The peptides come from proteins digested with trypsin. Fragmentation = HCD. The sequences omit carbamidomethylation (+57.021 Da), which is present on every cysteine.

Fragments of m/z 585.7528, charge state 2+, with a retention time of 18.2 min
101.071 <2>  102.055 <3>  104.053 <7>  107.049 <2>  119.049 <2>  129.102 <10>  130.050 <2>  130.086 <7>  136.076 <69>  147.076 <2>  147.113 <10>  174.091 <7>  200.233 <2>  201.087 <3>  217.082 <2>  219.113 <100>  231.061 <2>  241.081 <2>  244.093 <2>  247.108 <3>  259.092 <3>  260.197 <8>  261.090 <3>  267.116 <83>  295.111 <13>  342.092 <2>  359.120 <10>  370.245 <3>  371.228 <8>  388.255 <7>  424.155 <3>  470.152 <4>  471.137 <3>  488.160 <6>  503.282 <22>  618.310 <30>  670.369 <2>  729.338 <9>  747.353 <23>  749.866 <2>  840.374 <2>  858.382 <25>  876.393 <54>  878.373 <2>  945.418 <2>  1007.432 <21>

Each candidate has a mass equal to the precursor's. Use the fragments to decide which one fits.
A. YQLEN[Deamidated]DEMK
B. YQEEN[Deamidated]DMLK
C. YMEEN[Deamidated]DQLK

Candidate C.

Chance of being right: 99%
Ion assignments: 147.113 = y1, 260.197 = y2, 388.255 = y3, 503.282 = y4, 618.310 = y5, 747.353 = y6, 876.393 = y7, 1007.432 = y8, 295.111 = b2, 424.155 = b3, 129.102 = y1-H2O, 130.086 = y1-NH3, 370.245 = y3-H2O, 371.228 = y3-NH3, 729.338 = y6-H2O, 858.382 = y7-H2O, 267.116 = a2, 231.061 = internal N[Deamidated]D, 241.081 = internal EE-H2O, 244.093 = internal DQ, 259.092 = internal EE, 261.090 = internal ME, 359.120 = internal N[Deamidated]DQ, 488.160 = internal EN[Deamidated]DQ, 101.071 = imm(Q), 102.055 = imm(E), 104.053 = imm(M), 136.076 = imm(Y)